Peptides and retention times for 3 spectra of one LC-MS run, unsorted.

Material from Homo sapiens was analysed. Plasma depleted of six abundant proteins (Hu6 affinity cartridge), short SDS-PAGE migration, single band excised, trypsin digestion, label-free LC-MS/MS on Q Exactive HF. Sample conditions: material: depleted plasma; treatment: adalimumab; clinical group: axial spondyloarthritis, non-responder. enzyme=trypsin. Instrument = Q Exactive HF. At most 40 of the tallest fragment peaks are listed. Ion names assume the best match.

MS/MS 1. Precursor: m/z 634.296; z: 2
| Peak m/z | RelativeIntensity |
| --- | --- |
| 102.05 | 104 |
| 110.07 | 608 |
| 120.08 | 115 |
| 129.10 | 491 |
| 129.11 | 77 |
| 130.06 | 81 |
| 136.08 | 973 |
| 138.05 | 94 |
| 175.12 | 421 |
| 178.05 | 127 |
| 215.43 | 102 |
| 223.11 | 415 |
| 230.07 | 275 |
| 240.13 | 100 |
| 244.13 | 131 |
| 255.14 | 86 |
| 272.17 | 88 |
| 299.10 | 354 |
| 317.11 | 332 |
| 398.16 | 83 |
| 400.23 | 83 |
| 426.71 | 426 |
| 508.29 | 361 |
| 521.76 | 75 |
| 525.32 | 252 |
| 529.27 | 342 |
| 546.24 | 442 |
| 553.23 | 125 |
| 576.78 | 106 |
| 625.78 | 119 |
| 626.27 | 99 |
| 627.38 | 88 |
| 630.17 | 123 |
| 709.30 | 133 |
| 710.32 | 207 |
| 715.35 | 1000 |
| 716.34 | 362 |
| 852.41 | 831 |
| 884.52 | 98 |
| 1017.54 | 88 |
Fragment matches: 244.13: y2 +PQ, 400.23: y3 +R, 529.27: y4 +E, 715.35: y5 +W, 852.41: y6 +H, 426.71: y6^2+, 576.78: y9^2+ +NSV, 230.07: b2 +DN, 317.11: b3 +S, 553.23: b5 +VH, 299.10: b3-H2O, 398.16: b4-H2O, 625.78: p-NH3^2+, 102.05: immonium E, 110.07: immonium H, 129.11: immonium R
Best candidate: DNSVHWERPQ, 0.99
Retention time: 27.6 min

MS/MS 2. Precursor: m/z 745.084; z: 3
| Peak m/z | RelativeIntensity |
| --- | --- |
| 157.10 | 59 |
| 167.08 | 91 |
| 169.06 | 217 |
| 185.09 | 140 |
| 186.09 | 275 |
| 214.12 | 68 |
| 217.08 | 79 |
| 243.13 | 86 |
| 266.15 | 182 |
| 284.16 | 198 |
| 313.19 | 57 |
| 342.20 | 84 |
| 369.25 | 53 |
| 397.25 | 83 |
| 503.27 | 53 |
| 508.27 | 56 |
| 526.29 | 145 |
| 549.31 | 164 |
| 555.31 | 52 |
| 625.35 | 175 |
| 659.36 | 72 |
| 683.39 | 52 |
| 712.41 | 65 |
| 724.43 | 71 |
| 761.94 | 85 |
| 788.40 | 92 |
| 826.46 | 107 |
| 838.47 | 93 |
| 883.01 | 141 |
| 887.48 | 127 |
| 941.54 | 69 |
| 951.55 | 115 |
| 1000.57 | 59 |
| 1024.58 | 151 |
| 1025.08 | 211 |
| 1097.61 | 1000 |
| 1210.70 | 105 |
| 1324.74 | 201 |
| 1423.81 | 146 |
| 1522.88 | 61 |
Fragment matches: 503.27: y4, 659.36: y5 +R, 788.40: y6 +E, 887.48: y7 +V, 1097.61: y9 +PI, 549.31: y9^2+, 1210.70: y10 +L, 1324.74: y11 +N, 1423.81: y12 +V, 712.41: y12^2+, 1522.88: y13 +V, 761.94: y13^2+, 826.46: y14^2+ +Q[Deamidated], 883.01: y15^2+ +L, 1024.58: y18^2+ +PSV, 683.39: y18^3+, 186.09: b2 +GQ, 169.06: b2-NH3, 157.10: internal PS-CO, 167.08: internal PS-H2O, 185.09: internal PS, 214.12: internal VN, 243.13: internal LQ[Deamidated], 266.15: internal PSV-H2O, 284.16: internal PSV, 313.19: internal VVN, 342.20: internal VLQ[Deamidated], 397.25: internal PSVL, 526.29: internal PSVLQ[Deamidated], 625.35: internal PSVLQ[Deamidated]V, 1025.08: y18^2+ isotope
Best candidate: GQPSVLQ[Deamidated]VVNLPIVERPVC[Carbamidomethyl]K, 0.99
Retention time: 78.0 min

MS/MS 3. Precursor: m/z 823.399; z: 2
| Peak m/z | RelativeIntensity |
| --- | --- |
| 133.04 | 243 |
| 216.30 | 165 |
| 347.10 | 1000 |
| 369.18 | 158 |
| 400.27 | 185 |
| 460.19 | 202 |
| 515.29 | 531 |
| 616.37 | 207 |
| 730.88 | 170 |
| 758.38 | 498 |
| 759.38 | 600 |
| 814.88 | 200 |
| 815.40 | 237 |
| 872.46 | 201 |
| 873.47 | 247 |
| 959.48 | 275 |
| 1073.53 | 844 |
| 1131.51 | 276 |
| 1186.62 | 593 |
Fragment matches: 400.27: y3 +RPK, 515.29: y4 +D, 872.46: y7 +NKD, 959.48: y8 +S, 1073.53: y9 +N, 1186.62: y10 +I, 347.10: b3 +GQ[Deamidated]C[Carbamidomethyl], 460.19: b4 +I, 1131.51: b10, 814.88: p-NH3^2+, 133.04: immonium C(cam)
Best candidate: GQ[Deamidated]C[Carbamidomethyl]IINSNKDDRPK, 0.98
Retention time: 14.3 min